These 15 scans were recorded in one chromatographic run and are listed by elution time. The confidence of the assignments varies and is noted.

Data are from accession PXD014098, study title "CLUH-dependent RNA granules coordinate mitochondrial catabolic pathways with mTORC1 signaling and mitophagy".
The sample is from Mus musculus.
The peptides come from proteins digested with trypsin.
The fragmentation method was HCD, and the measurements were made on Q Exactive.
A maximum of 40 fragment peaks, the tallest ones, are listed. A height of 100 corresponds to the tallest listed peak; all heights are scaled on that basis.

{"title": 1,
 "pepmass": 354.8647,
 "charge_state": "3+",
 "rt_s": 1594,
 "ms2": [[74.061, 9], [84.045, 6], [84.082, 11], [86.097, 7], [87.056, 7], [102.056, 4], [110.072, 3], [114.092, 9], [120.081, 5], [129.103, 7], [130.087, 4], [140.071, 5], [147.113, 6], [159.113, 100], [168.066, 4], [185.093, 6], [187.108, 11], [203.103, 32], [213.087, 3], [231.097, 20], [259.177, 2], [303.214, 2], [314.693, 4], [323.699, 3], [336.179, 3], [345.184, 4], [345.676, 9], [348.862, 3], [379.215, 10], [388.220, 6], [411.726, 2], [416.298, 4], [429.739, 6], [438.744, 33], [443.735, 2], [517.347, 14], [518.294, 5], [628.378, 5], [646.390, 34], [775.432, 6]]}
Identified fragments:
147.113,y1+
74.061,y1++
303.214,y2+
416.298,y3+
517.347,y4+
259.177,y4++
646.390,y5+
323.699,y5++
775.432,y6+
388.220,y6++
438.744,y7++
187.108,b2+
129.103,y1-H2O+
130.087,y1-NH3+
628.378,y5-H2O+
314.693,y5-H2O++
379.215,y6-H2O++
429.739,y7-H2O++
159.113,a2+
348.862,p-H2O+++
203.103,internal TE-CO
213.087,internal TE-H2O
231.097,internal TE
84.045,imm. E-H2O
84.082,imm. K-NH3
86.097,imm. L/I
102.056,imm. E
Best candidate: SVTEETLRK
Confidence: 0.99
Error: +0.5 ppm | Bond coverage: 7 of 8 | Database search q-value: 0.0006 | Source protein: Carbamoyl-phosphate synthase [ammonia], mitochondrial (Cps1, Q8C196) | Location: 898-906 | Organism: Mus musculus | Peptide ends: one end was not made by the enzyme

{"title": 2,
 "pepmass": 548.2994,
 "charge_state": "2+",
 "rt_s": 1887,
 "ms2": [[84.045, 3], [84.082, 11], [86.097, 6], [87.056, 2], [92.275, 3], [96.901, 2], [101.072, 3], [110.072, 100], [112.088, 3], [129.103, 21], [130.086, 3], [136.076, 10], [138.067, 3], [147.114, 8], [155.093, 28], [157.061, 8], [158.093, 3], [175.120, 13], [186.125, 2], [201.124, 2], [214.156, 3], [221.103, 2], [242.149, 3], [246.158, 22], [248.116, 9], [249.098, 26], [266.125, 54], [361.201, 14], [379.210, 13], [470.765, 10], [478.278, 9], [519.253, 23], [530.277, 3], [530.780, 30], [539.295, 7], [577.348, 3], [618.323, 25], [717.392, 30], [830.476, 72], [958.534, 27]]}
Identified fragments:
175.120,y1+
246.158,y2+
519.253,y5+
618.323,y6+
717.392,y7+
830.476,y8+
958.534,y9+
266.125,b2+
379.210,b3+
478.278,b4+
577.348,b5+
361.201,b7++
158.093,y1-NH3+
470.765,y9-H2O++
248.116,b2-H2O+
249.098,b2-NH3+
539.295,p-H2O++
214.156,internal QL-CO
242.149,internal QL
84.045,imm. Q-NH3
86.097,imm. L/I
101.072,imm. Q
110.072,imm. H
112.088,imm. R-NH3
Best candidate: HQLVVGSQ[Deamidated]AR
Confidence: 0.85
Also possible: other, 0.15
Error: +0.9 ppm | Bond coverage: 8 of 9 | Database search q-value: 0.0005 | Source protein: Urocanate hydratase (Uroc1, Q8VC12) | Location: 501-510 | Organism: Mus musculus

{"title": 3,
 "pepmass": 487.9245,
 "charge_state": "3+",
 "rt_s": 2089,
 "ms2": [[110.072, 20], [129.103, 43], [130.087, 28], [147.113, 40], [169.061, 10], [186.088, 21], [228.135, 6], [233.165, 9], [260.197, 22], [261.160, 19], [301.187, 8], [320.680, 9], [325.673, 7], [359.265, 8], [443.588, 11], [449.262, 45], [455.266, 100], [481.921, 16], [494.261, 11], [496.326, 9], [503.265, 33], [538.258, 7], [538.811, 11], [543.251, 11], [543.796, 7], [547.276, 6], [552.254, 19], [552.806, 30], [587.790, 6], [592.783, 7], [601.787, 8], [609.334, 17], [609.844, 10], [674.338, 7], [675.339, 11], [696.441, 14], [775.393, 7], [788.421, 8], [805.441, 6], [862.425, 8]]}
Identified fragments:
147.113,y1+
260.197,y2+
359.265,y3+
496.326,y4+
696.441,y6+
552.254,b9++
601.787,b10++
129.103,y1-H2O+
130.087,y1-NH3+
503.265,b9-H3PO4++
543.251,b9-H2O++
552.806,b10-H3PO4++
592.783,b10-H2O++
609.334,b11-H3PO4++
455.266,p-H3PO4+++
481.921,p-H2O+++
110.072,imm. H
Best candidate: ERKNS[Phospho]ASLHVLK
Confidence: 0.75
Also possible: other, 0.25

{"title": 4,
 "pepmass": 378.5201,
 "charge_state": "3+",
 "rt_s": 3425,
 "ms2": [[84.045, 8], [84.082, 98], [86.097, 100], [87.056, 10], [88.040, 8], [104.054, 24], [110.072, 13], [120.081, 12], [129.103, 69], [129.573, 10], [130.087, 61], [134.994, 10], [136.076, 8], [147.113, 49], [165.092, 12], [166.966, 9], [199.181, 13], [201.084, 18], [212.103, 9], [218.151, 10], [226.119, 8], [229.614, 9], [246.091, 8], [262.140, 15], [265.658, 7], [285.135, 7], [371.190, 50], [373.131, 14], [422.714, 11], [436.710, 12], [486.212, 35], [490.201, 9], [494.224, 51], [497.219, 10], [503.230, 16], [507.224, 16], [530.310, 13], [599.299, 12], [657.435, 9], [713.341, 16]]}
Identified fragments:
147.113,y1+
262.140,y2+
507.224,y4+
201.084,b3++
371.190,b6++
436.710,b7++
494.224,b8++
129.103,y1-H2O+
130.087,y1-NH3+
490.201,y4-NH3+
497.219,b4-NH3+
246.091,internal NM
84.082,imm. K-NH3
86.097,imm. L/I
87.056,imm. N
88.040,imm. D
104.054,imm. M
Best candidate: M[Oxidation]RD[Dehydrated]ILNMDK
Confidence: 0.85
Also possible: other, 0.15
Error: +1.4 ppm | Bond coverage: 5 of 8 | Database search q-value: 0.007 | Source protein: Carbamoyl-phosphate synthase [ammonia], mitochondrial (Cps1, Q8C196) | Location: 881-889 | Organism: Mus musculus

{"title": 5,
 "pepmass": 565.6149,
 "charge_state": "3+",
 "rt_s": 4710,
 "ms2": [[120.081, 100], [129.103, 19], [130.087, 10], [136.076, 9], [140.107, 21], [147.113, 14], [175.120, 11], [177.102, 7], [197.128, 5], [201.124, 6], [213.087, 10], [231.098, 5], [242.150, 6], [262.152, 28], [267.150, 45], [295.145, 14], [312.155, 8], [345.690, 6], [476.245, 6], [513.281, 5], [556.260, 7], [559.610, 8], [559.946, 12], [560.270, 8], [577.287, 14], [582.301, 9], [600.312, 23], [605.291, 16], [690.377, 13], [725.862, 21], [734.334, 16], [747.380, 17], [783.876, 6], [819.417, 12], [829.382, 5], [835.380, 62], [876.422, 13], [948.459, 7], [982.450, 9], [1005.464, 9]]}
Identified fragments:
147.113,y1+
577.287,y4+
690.377,y5+
345.690,y5++
819.417,y6+
948.459,y7+
513.281,b5+
600.312,b6+
747.380,b7+
876.422,b8+
1005.464,b9+
129.103,y1-H2O+
130.087,y1-NH3+
582.301,b6-H2O+
559.610,p-H2O+++
559.946,p-NH3+++
120.081,imm. F
Best candidate: RGLQ[Deamidated]GSFEELC[Carbamidomethyl]RNK
Confidence: 0.90
Error: +1.3 ppm | Bond coverage: 7 of 13 | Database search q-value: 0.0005 | Source protein: Long-chain-fatty-acid--CoA ligase 1 (Acsl1, P41216) | Location: 616-629 | Organism: Mus musculus

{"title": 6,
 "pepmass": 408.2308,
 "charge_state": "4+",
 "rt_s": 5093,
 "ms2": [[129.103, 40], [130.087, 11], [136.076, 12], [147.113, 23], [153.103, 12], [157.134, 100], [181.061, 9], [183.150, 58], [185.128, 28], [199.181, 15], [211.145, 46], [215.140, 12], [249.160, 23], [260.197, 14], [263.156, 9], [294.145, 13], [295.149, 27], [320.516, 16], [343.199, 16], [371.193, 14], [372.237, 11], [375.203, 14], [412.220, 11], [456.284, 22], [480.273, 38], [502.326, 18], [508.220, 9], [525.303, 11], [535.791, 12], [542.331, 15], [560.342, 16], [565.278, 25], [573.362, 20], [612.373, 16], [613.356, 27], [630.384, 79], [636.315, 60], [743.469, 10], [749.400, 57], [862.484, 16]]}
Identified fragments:
147.113,y1+
565.278,y4+
636.315,y5+
749.400,y6+
375.203,y6++
862.484,y7+
480.273,y8++
320.516,y8+++
343.199,b3+
456.284,b4+
129.103,y1-H2O+
130.087,y1-NH3+
535.791,y9-NH3++
211.145,b2-NH3+
525.303,b5-H2O+
263.156,b5-H2O++
Best candidate: KVDLSQPLIATC[Carbamidomethyl]R[Deamidated]K
Confidence: 0.60
Also possible: other, 0.40

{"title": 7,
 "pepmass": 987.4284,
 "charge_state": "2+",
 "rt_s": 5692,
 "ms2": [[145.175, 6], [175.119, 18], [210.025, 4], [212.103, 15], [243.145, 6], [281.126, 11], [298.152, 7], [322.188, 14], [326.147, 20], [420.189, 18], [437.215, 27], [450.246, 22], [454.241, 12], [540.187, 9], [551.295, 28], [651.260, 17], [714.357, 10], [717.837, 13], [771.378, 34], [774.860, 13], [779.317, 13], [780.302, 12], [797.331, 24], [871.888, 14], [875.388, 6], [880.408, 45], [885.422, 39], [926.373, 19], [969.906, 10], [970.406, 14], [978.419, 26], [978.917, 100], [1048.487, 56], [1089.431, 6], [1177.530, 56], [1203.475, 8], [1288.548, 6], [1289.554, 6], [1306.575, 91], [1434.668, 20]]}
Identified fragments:
175.119,y1+
322.188,y2+
450.246,y4+
551.295,y5+
714.357,y6+
771.378,y7+
885.422,y8+
1048.487,y9+
1177.530,y10+
1306.575,y11+
1434.668,y12+
717.837,y12++
774.860,y13++
880.408,y15++
540.187,b5+
797.331,b7+
926.373,b8+
1089.431,b9+
1203.475,b10+
1289.554,y11-NH3+
871.888,y15-NH3++
651.260,b6-NH3+
779.317,b7-H2O+
780.302,b7-NH3+
978.419,p-H2O++
978.917,p-NH3++
212.103,internal PN
243.145,internal NK
326.147,internal PNN
454.241,internal PNNK
Best candidate: C[Pyro-carbamidomethyl]APNNKEEYNGYTGAFR
Confidence: 0.75
Also possible: other, 0.25

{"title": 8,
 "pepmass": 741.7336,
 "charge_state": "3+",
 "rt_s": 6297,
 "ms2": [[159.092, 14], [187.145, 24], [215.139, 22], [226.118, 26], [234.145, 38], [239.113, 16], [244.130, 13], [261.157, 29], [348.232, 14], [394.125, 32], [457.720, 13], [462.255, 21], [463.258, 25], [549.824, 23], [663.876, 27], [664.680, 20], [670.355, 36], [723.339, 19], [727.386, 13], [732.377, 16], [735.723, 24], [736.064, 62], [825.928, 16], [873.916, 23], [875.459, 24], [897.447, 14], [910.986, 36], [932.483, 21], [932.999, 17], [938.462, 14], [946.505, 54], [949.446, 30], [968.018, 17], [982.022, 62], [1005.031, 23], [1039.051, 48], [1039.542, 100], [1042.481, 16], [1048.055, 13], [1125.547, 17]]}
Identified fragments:
261.157,y2+
549.824,y11++
663.876,y13++
1005.031,y19++
670.355,y19+++
215.139,b2+
897.447,b8+
1125.547,b10+
825.928,b15++
875.459,b16++
910.986,b17++
946.505,b18++
982.022,b19++
1039.051,b20++
244.130,y2-NH3+
463.258,y10-NH3++
187.145,a2+
735.723,p-H2O+++
736.064,p-NH3+++
226.118,internal PQ
Best candidate: LTPQGQ[Deamidated]RDLDRIAGQVAAANK
Confidence: 0.50
Also possible: LTPQ[Deamidated]GQRDLDRIAGQVAAANK, 0.35; other, 0.15
Source protein: Small ribosomal subunit protein eS19 (Rps19, Q9CZX8) | Location: 123-143 | Organism: Mus musculus

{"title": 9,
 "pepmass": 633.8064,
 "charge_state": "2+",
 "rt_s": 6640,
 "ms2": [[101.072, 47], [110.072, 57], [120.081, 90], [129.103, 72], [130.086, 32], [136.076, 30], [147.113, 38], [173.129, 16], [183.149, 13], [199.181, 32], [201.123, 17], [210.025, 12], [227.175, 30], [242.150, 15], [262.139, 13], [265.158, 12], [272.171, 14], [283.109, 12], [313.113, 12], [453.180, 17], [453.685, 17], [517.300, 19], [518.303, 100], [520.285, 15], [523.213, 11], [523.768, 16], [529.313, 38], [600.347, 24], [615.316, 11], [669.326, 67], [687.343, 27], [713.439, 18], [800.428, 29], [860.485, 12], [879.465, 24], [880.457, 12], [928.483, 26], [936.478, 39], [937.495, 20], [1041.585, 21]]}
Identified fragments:
147.113,y1+
262.139,y2+
669.326,y5+
879.465,y7+
936.478,y8+
129.103,y1-H2O+
130.086,y1-NH3+
313.113,b3-H2O+
101.072,imm. Q
120.081,imm. F
136.076,imm. Y
Best candidate: DSQGPLPFYN[Deamidated]K
Confidence: 0.99
Error: +4.3 ppm | Bond coverage: 5 of 10 | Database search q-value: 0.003 | Source protein: Mitochondrial dicarboxylate carrier (Slc25a10, Q9QZD8) | Location: 91-101 | Organism: Mus musculus

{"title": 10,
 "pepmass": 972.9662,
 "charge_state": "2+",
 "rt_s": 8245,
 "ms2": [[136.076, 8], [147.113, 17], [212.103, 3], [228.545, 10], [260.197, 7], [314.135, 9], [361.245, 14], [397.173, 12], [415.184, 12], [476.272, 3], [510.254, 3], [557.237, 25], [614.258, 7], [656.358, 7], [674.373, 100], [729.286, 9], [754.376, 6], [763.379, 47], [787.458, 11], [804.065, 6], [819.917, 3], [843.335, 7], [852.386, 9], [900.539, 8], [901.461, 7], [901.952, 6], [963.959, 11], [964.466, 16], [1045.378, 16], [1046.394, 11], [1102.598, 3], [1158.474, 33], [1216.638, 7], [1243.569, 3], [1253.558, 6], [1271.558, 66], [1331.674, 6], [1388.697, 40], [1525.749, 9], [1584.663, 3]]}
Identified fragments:
147.113,y1+
260.197,y2+
361.245,y3+
476.272,y4+
674.373,y6+
787.458,y7+
900.539,y8+
1102.598,y10+
1216.638,y11+
1331.674,y12+
1388.697,y13+
1525.749,y14+
763.379,y14++
819.917,y15++
901.461,y16++
557.237,b4+
614.258,b5+
729.286,b6+
843.335,b7+
1045.378,b9+
1158.474,b10+
1271.558,b11+
656.358,y6-H2O+
754.376,y14-H2O++
1253.558,b11-H2O+
1243.569,a11+
963.959,p-H2O++
314.135,internal PTD
415.184,internal PTDT
136.076,imm. Y
964.466,p-H2O++ isotope
Best candidate: [Formyl]-DYLHGDNSDIIPTDTIK
Confidence: 0.80
Also possible: other, 0.20

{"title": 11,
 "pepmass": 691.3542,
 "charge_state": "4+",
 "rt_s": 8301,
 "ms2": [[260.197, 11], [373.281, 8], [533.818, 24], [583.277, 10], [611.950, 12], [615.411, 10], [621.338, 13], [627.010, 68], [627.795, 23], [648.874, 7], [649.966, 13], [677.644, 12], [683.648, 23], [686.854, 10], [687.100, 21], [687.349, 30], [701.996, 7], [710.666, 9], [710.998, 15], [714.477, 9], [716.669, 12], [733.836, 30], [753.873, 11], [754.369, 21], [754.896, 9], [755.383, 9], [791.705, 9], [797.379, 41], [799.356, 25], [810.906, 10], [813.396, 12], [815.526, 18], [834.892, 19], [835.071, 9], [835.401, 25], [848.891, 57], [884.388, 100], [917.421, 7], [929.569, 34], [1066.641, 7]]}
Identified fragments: -
Best candidate: no peptide assigned

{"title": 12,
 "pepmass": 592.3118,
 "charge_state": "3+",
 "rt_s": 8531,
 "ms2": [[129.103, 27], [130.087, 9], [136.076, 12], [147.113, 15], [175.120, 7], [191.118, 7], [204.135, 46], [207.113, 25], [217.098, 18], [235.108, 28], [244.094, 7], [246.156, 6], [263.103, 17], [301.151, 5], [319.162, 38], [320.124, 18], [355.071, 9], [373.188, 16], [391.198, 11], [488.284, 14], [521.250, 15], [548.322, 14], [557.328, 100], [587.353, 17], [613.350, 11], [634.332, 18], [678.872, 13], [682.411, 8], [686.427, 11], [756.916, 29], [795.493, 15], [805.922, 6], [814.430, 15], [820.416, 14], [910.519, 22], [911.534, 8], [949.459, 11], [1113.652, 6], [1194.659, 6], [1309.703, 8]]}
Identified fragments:
147.113,y1+
204.135,y2+
319.162,y3+
1113.652,y10+
557.328,y10++
678.872,y12++
756.916,y14++
814.430,y15++
263.103,b2+
320.124,b3+
129.103,y1-H2O+
130.087,y1-NH3+
301.151,y3-H2O+
805.922,y15-NH3++
235.108,a2+
244.094,internal QD
682.411,internal PRILMA
Best candidate: FDGVQDPRILMAIN[Deamidated]GK
Confidence: 0.99
Error: +2.9 ppm | Bond coverage: 8 of 15 | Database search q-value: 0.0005 | Source protein: Membrane-associated progesterone receptor component 1 (Pgrmc1, O55022) | Location: 81-96 | Organism: Mus musculus

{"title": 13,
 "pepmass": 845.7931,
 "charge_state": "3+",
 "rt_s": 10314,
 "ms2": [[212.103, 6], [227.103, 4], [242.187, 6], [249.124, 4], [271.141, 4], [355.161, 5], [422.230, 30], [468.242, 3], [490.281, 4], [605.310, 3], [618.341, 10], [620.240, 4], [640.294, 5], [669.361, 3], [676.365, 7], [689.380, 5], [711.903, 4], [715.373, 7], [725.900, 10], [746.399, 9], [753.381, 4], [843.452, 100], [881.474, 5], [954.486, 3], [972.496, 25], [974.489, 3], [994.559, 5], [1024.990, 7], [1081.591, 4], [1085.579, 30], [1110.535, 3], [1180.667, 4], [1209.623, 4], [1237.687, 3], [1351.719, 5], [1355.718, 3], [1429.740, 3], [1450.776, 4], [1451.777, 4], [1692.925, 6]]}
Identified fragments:
490.281,y4+
618.341,y6+
689.380,y7+
746.399,y8+
843.452,y9+
422.230,y9++
972.496,y10+
1085.579,y11+
1355.718,y14+
242.187,b2+
881.474,b8+
994.559,b9+
1081.591,b10+
1180.667,b11+
1237.687,b12+
1351.719,b13+
676.365,b13++
725.900,b14++
1692.925,b16+
227.103,internal PE
271.141,internal VGN
355.161,internal PEQ
640.294,internal PEQLGD
Best candidate: LKPEQLGDISVGNVLQ[Deamidated]PGAGAIMAR
Confidence: 0.99
Error: +1.9 ppm | Bond coverage: 14 of 24 | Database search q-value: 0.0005 | Source protein: 3-ketoacyl-CoA thiolase B, peroxisomal (Acaa1b, Q8VCH0) | Location: 78-102 | Organism: Mus musculus

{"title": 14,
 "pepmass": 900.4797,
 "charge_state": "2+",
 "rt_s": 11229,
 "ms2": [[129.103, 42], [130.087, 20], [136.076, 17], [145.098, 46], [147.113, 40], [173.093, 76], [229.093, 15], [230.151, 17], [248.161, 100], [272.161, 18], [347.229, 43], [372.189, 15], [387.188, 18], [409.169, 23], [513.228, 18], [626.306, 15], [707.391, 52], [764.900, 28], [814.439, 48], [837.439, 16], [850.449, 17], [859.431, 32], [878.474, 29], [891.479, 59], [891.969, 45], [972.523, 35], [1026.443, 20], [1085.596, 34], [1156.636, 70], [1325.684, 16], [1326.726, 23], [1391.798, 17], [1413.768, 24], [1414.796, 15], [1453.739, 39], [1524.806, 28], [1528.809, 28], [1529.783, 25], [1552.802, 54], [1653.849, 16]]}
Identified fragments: -
Best candidate: no reliable match

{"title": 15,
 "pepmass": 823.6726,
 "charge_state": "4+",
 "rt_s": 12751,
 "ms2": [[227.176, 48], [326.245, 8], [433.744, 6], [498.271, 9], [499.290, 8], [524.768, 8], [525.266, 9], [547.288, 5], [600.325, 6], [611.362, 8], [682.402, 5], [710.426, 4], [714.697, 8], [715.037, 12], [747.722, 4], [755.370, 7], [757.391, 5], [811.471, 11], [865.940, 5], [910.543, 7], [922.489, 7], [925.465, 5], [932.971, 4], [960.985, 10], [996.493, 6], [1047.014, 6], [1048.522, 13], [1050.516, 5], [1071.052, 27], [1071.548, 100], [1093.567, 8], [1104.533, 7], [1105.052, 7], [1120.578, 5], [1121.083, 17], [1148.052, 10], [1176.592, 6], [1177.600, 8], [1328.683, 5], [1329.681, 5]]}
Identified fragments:
498.271,y4+
710.426,y6+
811.471,y7+
910.543,y8+
1328.683,y12+
925.465,y17++
960.985,y18++
996.493,y19++
1047.014,y20++
1104.533,y21++
1148.052,y22++
611.362,b6+
682.402,b7+
499.290,b10++
600.325,b12++
757.391,b16++
932.971,b19++
433.744,b9-H2O++
1329.681,y12+ isotope
Best candidate: KRTGPAATTLSDTAAAESLVDSSEVTVIGFFK, carrying a sodium ion in place of a proton (+21.982 Da) at an undetermined site
Confidence: 0.40
Also possible: other, 0.60